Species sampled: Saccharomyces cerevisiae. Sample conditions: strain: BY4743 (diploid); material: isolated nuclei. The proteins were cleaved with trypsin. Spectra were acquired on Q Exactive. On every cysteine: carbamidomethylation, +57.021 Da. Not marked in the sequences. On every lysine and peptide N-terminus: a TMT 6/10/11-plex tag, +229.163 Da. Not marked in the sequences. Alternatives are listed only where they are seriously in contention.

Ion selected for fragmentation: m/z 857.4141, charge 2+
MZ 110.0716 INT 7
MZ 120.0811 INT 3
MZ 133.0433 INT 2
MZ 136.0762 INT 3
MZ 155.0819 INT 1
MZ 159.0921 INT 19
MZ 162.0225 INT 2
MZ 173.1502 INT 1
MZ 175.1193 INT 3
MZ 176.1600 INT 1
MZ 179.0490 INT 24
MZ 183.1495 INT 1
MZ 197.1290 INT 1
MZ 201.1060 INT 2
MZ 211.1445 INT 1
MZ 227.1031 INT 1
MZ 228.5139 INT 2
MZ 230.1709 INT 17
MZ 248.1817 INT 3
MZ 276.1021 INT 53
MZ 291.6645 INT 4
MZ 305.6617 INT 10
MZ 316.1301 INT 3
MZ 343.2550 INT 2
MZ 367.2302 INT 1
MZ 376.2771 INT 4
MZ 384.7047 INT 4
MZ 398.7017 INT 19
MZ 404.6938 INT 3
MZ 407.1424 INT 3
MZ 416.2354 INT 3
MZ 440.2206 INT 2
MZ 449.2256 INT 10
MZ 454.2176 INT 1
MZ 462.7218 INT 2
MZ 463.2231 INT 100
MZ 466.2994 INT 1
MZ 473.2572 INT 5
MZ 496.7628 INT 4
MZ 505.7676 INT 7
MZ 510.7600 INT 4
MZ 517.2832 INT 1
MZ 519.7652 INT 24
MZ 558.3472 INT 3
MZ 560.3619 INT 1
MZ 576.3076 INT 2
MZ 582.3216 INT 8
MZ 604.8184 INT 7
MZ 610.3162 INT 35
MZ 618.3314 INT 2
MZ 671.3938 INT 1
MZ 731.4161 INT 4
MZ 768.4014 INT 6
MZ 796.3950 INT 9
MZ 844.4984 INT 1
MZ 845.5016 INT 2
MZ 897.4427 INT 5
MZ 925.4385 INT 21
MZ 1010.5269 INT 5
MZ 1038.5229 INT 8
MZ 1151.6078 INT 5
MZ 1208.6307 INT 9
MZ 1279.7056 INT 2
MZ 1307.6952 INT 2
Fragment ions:
179.0490,y1
276.1021,y2
407.1424,y3
416.2354,b2
473.2572,b3
610.3162,b4
796.3950,b5
925.4385,b6
463.2231,b6^2
1038.5229,b7
519.7652,b7^2
1151.6078,b8
576.3076,b8^2
1208.6307,b9
604.8184,b9^2
1307.6952,b10
768.4014,b12^2
454.2176,b6-H2O^2
510.7600,b7-H2O^2
582.3216,a4
897.4427,a6
1010.5269,a7
1279.7056,a10
316.1301,internal WE
110.0716,imm H
133.0433,imm C(cam)
159.0921,imm W
230.1709,tag ion
Sequences that fit:
1. GEGHWEILGVMPC, almost certain, 99%
PTMs: only the fixed ones
Molecular formula: C73[13C]4H117N18[15N]O21S2
Calculated monoisotopic mass: 1712.8217 Da
Precursor error: -4.7 ppm